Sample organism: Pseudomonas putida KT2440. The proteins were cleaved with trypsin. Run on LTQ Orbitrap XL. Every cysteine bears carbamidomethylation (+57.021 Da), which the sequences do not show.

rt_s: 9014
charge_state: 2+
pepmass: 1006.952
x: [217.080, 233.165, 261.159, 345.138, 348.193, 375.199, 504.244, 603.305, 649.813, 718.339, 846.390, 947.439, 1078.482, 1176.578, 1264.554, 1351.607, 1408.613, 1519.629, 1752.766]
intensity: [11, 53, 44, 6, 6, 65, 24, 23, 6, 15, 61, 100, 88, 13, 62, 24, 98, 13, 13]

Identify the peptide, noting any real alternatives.
1) IFSEQGSWMTGADVEGGNK, very strong

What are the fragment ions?
m/z 217.08: internal SE
m/z 233.17: a2
m/z 261.16: b2
m/z 345.14: internal SEQ
m/z 348.19: b3
m/z 375.20: y4
m/z 504.24: y5
m/z 603.31: y6
m/z 718.34: y7
m/z 846.39: y9
m/z 947.44: y10
m/z 1078.48: y11
m/z 1264.55: y12
m/z 1351.61: y13
m/z 1408.61: y14
m/z 1519.63: y15-NH3
m/z 1752.77: b17

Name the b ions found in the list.
b2, b3 and b17.

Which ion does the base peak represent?
m/z 947.439 corresponds to y10, i.e. the last 10 residues (TGADVEGGNK), charge 1+.

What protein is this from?
Glutamine synthetase (glnA, Q88CY3), residues 151 to 169.